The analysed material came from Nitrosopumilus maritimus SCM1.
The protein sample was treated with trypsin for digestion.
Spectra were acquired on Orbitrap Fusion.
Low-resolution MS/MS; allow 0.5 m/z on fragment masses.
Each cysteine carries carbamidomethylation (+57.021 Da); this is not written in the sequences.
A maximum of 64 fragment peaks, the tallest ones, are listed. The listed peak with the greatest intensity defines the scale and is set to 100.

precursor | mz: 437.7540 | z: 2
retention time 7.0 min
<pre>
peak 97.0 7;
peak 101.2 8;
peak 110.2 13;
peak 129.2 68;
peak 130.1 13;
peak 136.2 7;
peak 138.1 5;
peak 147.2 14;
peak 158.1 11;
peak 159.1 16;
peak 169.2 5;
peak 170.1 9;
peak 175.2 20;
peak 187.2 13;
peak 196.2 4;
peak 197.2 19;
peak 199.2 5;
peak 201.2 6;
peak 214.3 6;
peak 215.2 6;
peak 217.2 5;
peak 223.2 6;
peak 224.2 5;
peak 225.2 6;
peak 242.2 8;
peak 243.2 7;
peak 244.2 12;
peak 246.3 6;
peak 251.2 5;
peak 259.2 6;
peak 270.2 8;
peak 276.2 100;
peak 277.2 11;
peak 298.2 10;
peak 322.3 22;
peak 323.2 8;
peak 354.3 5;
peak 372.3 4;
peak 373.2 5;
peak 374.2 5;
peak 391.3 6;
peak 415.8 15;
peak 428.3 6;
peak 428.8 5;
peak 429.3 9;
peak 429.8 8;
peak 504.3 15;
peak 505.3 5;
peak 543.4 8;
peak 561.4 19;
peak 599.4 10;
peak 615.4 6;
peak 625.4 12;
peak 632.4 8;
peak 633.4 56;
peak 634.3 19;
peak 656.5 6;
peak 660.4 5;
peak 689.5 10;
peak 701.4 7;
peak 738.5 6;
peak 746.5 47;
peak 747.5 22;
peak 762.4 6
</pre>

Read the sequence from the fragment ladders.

The precursor has m/z 437.7540 and charge 2+, which gives a neutral mass of 873.493 Da.

In the y series, reading runs from the C-terminus and begins at water plus a proton (19.018):
y1 175.2: +156.2 = R
y2 276.2: +101.0 = T
y3 391.3: +115.1 = D
y4 504.3: +113.0 = L/I
y5 633.4: +129.1 = E
y6 746.5: +113.1 = L/I
Whole peptide (MH+) minus the last y ion: 128.0 = K/Q

The b ions, taken from the N-terminus, build up from a proton (1.007):
b2 242.2: +241.2 = a gap, perhaps K/Q + L/I
b? 599.4: +357.2 = a gap, left open
MH+ minus water minus the last b ion: 257.1 = a gap, perhaps A + W, or C(+57.02) + P, or E + K/Q, or R + T

The matching sequence is KLEIDTR, which has a calculated mass of 873.492 Da. Caveat: nothing in these steps tells L from I or K from Q.

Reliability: 99%
Ions assigned:
a1: 101.2
y1-NH3: 158.1
y1: 175.2
a2: 214.3
b2-NH3: 225.2
b2: 242.2
y2-NH3: 259.2
y2: 276.2
b3-NH3: 354.3
y3-H2O: 373.2
y3: 391.3
y4: 504.3
y4 13C: 505.3
b5: 599.4
y5-H2O: 615.4
y5: 633.4
y5 13C: 634.3
y6: 746.5
y6 13C: 747.5